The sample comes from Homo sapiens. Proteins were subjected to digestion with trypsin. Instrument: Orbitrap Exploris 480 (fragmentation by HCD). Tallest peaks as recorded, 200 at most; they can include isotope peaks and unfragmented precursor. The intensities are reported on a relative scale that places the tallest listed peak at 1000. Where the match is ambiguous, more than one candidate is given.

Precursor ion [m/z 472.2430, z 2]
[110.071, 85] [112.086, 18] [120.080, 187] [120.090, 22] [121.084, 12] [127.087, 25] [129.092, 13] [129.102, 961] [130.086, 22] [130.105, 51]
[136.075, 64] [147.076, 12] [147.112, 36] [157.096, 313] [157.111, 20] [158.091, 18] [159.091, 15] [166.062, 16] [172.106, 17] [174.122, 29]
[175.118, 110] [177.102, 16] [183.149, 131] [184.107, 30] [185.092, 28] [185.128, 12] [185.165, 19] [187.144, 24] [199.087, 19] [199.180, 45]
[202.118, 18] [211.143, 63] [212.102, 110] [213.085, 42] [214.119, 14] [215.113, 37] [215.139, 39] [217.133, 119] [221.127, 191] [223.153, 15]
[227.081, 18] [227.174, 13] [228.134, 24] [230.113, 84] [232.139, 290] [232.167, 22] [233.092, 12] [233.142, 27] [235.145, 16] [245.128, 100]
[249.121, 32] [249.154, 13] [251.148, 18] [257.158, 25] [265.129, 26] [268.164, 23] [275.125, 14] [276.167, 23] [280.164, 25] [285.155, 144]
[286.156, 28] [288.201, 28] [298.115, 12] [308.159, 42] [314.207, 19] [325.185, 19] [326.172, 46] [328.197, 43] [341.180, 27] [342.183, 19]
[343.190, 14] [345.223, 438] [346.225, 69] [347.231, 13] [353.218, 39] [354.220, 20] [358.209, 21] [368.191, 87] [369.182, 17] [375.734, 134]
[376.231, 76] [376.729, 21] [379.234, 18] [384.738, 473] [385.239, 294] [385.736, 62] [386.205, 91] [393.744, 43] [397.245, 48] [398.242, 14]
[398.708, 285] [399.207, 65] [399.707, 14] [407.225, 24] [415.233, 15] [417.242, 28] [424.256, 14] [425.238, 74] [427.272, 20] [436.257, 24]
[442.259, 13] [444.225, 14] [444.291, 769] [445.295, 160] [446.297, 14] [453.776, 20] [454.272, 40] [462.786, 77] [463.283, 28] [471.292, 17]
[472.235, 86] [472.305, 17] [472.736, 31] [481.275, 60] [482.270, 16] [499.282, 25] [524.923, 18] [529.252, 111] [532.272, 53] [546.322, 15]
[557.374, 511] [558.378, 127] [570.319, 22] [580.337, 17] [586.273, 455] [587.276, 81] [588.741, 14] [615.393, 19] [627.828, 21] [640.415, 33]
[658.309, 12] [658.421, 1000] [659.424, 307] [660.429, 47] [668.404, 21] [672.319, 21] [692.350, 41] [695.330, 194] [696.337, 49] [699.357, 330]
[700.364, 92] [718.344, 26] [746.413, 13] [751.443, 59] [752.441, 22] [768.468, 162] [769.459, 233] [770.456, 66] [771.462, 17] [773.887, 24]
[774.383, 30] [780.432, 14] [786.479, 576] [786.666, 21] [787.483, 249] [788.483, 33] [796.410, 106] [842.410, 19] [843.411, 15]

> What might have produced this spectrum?
FPLGPC[Carbamidomethyl]PR
Posterior probability: 0.99

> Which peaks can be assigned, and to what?
m/z 112.086: immonium R-NH3
m/z 120.080: immonium F
m/z 121.084: immonium F+i
m/z 158.091: y1-NH3
m/z 175.118: y1
m/z 217.133: a2
m/z 245.128: b2
m/z 265.129: y4^2
m/z 358.209: b3
m/z 398.708: y7^2
m/z 399.207: y7^2+i
m/z 399.707: y7^2+2i
m/z 415.233: b4
m/z 529.252: y4
m/z 586.273: y5
m/z 587.276: y5+i
m/z 672.319: b6
m/z 699.357: y6
m/z 700.364: y6+i
m/z 796.410: y7

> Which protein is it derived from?
Lysosomal acid phosphatase (ACP2, P11117), residues 154 to 161.